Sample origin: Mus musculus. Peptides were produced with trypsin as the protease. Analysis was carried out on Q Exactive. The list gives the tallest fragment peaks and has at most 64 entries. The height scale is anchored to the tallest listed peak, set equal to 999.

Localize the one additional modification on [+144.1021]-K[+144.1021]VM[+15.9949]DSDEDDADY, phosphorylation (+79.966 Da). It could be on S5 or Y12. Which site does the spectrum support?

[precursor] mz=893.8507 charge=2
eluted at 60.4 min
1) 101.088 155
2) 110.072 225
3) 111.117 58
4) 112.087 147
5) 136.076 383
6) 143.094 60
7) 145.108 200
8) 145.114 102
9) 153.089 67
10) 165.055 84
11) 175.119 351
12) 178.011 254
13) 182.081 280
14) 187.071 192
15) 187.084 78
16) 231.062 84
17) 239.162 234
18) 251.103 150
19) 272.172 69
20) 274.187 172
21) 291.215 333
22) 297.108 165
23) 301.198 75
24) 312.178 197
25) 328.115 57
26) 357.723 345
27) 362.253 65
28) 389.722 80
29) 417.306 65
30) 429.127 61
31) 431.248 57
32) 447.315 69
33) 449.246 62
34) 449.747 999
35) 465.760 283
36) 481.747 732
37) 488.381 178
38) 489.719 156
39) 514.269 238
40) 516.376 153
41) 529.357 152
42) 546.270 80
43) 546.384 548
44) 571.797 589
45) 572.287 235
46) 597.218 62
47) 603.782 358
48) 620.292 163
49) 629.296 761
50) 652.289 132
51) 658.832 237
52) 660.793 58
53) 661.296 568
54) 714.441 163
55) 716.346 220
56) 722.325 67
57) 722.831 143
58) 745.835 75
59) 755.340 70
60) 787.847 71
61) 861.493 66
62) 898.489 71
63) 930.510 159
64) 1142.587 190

Localization to S5 is in line with y1 at 182.081 and y2 at 297.108; localization to Y12 is not. site: S5 | peptide: [+144.1021]-K[+144.1021]VM[+15.9949]DS[+79.9663]DEDDADY.

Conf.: secure
Fragment matches:
y1	182.081
y2	297.108
b1	417.306
b2	516.376
b4-CH4SO	714.441
b6-H3PO4++	481.747
b7-H3PO4++	546.270
b8-H3PO4++	603.782
b9-H3PO4++	661.296
a2	488.381
Y immonium	136.076
intact tag	145.108